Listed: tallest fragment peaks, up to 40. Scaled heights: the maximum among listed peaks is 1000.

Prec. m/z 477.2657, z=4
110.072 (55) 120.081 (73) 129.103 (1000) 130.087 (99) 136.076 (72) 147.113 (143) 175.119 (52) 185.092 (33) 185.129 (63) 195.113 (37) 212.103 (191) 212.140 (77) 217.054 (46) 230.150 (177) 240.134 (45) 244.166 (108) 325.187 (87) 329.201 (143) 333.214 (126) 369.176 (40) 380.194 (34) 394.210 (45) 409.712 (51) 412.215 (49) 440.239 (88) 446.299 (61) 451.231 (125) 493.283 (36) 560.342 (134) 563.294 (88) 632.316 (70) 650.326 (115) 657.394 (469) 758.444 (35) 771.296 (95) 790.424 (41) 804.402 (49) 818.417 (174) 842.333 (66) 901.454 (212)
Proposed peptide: TKPPRPDSPATTPNISVK
P(correct): 0.99
Mods: none; Formula: C83H140N24O27; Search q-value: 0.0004; Taxon: Homo sapiens; Precursor neutral mass: 1905.034 Da; Order not fixed by the main ion series: T1-K2, P4-S8, P9-T11, S16-V17
Peak identities: y1 +K = 147.11, y3 +SV = 333.21, y4 +I = 446.30, y5 +N = 560.34, y6 +P = 657.39, y6++ = 329.20, y7 +T = 758.44, y15++ = 790.42, b2 +TK = 230.15, b8++ = 440.24, y1-H2O = 129.10, y1-NH3 = 130.09, b2-H2O = 212.14, internal PNI = 325.19, internal PPRPD = 563.29, internal PPRPDS = 650.33

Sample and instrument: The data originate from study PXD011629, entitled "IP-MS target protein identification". Conditions of this sample: material: SDS-PAGE gel band of immunoprecipitate; treatment: immunoprecipitation with monoclonal antibody; extract: antibody pull-down, in-gel digest. The protein sample was treated with trypsin for digestion. Peptides were fragmented with HCD.